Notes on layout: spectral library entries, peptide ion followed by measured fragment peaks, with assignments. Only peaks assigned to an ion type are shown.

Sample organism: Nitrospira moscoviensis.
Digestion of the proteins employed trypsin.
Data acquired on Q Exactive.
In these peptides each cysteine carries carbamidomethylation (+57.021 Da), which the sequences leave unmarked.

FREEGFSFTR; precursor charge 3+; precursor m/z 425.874
102.055; 8 = immonium E,
120.080; 100 = immonium F,
175.118; 35 = y1,
276.165; 14 = y2,
423.232; 15 = y3,
510.264; 29 = y4,
619.278; 17 = b5
Probability correct: 99%